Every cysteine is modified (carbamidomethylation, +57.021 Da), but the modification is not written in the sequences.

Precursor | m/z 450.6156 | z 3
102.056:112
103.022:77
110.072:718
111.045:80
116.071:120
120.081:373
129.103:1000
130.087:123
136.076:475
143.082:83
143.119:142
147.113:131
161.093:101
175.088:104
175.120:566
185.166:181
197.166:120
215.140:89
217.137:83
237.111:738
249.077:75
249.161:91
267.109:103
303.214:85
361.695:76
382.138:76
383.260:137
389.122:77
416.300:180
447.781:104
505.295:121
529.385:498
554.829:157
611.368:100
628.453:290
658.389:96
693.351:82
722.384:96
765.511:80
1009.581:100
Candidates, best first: {"KLVDEHVLIKR": "99%"}
Molecular formula: C61H108N18O16 | Monoisotopic mass: 1348.8191 Da | Bonds covered: 10 of 10 | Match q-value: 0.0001 | Observed mass: 1348.825 Da
Explained peaks: 175.12 = y1+, 303.21 = y2+, 416.30 = y3+, 529.39 = y4+, 628.45 = y5+, 765.51 = y6+, 383.26 = y6++, 447.78 = y7++, 1009.58 = y8+, 505.30 = y8++, 554.83 = y9++, 611.37 = y10++, 722.38 = b6+, 361.70 = b6++, 267.11 = internal EH, 382.14 = internal DEH, 102.06 = imm E, 110.07 = imm H

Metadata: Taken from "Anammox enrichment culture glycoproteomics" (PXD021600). Species listed for the study: Candidatus Kuenenia stuttgartensis and Candidatus Brocadia sapporoensis. Conditions of this sample: material: enrichment culture biomass. Cleavage enzyme: trypsin. Recorded with HCD fragmentation (instrument: Q Exactive).